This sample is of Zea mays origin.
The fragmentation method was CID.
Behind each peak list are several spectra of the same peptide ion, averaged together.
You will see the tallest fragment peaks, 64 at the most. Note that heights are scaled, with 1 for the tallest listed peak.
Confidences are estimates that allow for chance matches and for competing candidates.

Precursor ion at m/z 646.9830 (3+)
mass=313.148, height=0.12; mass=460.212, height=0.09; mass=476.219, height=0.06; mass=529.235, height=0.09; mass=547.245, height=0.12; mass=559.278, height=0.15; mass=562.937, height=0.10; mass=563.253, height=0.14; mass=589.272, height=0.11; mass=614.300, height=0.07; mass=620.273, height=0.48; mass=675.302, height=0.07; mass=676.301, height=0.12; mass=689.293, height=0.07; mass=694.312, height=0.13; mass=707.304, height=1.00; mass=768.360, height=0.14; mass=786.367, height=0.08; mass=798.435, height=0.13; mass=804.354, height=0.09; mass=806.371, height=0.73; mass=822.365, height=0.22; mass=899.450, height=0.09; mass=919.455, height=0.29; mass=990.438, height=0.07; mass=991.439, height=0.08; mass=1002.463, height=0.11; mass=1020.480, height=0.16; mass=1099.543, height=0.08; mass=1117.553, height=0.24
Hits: {"FSPNTFQPTIVSGSWDR": "almost certain, 99%"}
Monoisotopic mass: 1937.9272 Da
Explained intensity: 78%
Cleavages seen: 9 of 16
Order not shown by the fragments: F1-T5, P8-T9, W15-R17
Fragment matches:
y3 476.219
y4 563.253
y5 620.273
y6 707.304
y7 806.371
y10 1117.553
y10++ 559.278
b5 547.245
b6 694.312
b7 822.365
b9 1020.480
y6-H2O 689.293
y10-H2O 1099.543
y11-H2O++ 614.300
b5-H2O 529.235
b6-H2O 676.301
b7-H2O 804.354
b9-H2O 1002.463
internal-PNT 313.148
internal-PNTF 460.212